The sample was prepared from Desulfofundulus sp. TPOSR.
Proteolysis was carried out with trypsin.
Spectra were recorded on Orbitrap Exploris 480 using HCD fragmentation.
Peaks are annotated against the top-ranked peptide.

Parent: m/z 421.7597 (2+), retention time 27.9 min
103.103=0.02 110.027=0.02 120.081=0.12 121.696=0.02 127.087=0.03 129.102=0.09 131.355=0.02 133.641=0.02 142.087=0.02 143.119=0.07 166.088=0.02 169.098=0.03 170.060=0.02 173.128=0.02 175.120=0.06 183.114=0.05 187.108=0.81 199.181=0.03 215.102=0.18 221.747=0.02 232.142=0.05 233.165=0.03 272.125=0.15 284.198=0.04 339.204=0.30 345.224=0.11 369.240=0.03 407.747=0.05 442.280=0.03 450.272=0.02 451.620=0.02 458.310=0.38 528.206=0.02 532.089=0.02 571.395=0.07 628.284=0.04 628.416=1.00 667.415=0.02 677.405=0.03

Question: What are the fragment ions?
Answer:
175.12: y1
232.14: y2
345.22: y3
458.31: y4
571.40: y5
628.42: y6
215.10: b2
272.13: b3
187.11: a2
284.20: internal GIL

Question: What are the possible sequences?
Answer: DVGILIGR
Assignment confidence: 99%

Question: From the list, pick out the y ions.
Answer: y1, y2, y3, y4, y5 and y6.

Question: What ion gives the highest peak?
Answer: m/z 628.416 is identified as y6, representing the last 6 residues (GILIGR), charge 1+.

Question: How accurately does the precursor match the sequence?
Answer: The error is +3.2 ppm relative to the theoretical m/z of 421.7584.